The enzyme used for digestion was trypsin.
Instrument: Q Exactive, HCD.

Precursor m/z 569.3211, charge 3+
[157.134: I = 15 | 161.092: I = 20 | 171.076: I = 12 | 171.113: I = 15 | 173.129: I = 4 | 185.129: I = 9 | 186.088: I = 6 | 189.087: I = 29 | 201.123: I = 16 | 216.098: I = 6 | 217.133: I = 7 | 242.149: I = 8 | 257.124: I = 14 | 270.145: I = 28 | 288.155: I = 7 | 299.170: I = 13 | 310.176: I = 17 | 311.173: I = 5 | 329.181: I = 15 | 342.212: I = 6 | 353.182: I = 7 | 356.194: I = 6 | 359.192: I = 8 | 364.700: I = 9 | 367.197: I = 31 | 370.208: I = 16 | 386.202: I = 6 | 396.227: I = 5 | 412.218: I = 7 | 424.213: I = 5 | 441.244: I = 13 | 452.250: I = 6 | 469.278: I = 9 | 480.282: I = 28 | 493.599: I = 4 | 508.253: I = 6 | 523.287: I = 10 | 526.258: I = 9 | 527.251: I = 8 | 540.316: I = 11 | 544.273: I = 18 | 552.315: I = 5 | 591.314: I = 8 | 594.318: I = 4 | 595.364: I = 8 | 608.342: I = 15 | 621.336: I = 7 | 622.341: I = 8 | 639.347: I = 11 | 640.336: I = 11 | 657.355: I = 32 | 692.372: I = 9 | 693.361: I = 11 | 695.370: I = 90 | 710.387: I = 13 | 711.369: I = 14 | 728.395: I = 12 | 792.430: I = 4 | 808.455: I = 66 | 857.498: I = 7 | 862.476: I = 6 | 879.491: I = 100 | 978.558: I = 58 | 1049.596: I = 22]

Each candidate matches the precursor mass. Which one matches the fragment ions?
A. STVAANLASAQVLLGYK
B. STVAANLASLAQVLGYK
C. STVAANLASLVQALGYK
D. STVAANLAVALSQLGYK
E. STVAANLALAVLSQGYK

D, i.e. STVAANLAVALSQLGYK. Number of matched b and y ions: 11 for A, 11 for B, 11 for C, 15 for D and 11 for E.

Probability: 99%
Labelled peaks: 310.176 (y2+), 367.197 (y3+), 480.282 (y4+), 608.342 (y5+), 695.370 (y6+), 808.455 (y7+), 879.491 (y8+), 978.558 (y9+), 1049.596 (y10+), 189.087 (b2+), 288.155 (b3+), 359.192 (b4+), 544.273 (b6+), 657.355 (b7+), 728.395 (b8+), 591.314 (y5-NH3+), 171.076 (b2-H2O+), 270.145 (b3-H2O+), 412.218 (b5-H2O+), 526.258 (b6-H2O+), 639.347 (b7-H2O+), 710.387 (b8-H2O+), 711.369 (b8-NH3+), 161.092 (a2+), 157.134 (int LA-CO), 171.113 (int VA), 173.129 (int TV-CO), 185.129 (int LA), 186.088 (int AN), 201.123 (int TV), 216.098 (int SQ), 242.149 (int QL), 257.124 (int AAN), 299.170 (int ANL), 311.173 (int LSQ-H2O), 329.181 (int LSQ), 356.194 (int VAAN), 370.208 (int AANL), 386.202 (int SQLG)